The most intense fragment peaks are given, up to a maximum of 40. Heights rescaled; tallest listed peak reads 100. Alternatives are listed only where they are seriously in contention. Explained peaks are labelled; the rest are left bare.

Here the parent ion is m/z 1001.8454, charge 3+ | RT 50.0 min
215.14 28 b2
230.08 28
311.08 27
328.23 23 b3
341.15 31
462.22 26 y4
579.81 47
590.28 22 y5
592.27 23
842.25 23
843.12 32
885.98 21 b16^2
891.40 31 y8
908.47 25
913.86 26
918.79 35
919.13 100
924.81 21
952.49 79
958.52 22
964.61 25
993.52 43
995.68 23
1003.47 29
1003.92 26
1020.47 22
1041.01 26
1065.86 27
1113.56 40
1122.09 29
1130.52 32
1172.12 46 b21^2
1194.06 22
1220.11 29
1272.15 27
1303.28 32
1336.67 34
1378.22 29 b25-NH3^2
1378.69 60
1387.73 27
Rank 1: TIISSSNENLVQNLKETLQETAQETVN [probable]
Mods: none; Molecular formula: C125H211N35O50; Calculated monoisotopic mass: 3002.5044 Da; Precursor mass error: +3.3 ppm; Intensity explained: 17%; Cleavages seen: 7 of 26; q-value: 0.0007; Protein's organism: Ovis aries; Order not shown by the fragments: T1-I2, S4-E16, T17-Q19, E20-T21, E24-N27

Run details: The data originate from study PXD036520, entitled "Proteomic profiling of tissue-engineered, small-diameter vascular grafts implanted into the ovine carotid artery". The sample originates from Ovis aries. Proteins were digested with trypsin. Instrument = timsTOF Pro.